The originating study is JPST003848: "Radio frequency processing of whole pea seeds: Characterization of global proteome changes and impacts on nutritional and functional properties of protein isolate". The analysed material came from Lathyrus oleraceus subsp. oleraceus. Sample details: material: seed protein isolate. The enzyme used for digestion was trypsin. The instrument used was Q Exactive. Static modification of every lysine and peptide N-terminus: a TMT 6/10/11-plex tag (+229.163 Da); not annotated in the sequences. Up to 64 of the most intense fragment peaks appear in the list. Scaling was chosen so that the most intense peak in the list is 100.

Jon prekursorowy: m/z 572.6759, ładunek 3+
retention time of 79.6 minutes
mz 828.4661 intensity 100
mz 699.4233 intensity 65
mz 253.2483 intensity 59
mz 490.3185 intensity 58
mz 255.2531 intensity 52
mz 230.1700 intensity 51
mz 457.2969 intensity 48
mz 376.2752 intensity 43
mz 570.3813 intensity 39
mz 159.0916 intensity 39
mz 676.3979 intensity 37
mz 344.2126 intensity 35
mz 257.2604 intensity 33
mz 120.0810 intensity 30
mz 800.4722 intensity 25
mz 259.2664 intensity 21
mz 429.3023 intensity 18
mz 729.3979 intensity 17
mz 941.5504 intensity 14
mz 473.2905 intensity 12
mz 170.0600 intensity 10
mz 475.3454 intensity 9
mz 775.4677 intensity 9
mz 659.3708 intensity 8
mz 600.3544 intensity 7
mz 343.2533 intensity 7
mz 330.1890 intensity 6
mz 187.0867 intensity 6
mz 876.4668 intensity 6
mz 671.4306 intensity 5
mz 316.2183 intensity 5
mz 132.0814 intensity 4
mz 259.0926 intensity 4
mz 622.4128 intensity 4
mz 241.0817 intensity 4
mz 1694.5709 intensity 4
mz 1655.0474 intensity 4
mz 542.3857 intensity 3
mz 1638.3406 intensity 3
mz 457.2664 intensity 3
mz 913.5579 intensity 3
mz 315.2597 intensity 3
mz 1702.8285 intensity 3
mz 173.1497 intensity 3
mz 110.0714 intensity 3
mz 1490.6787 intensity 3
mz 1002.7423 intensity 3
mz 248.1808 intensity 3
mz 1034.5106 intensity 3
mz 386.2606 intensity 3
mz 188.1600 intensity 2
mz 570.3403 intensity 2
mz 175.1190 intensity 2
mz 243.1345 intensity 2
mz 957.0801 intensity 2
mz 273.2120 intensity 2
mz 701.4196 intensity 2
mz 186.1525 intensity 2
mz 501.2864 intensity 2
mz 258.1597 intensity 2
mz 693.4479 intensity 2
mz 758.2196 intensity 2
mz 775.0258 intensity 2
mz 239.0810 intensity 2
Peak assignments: 376.28: y1, 490.32: y2, 676.40: y3, 775.47: y4, 344.21: b1, 457.30: b2, 570.38: b3, 699.42: b4, 828.47: b5, 941.55: b6, 473.29: y2-NH3, 659.37: y3-NH3, 330.19: y3-NH3^2, 316.22: a1, 429.30: a2, 542.39: a3, 671.43: a4, 800.47: a5, 913.56: a6, 241.08: internal EE-H2O, 243.13: internal LE, 259.09: internal EE, 159.09: imm. W, 230.17: intact tag
What it could be:
  NILEEIVWNK [secure, 99%]
Precursor mass error: +2.0 ppm | Bond coverage: 9 of 9 | Measured neutral mass: 1715.006 Da | Order not fixed by the main ion series: none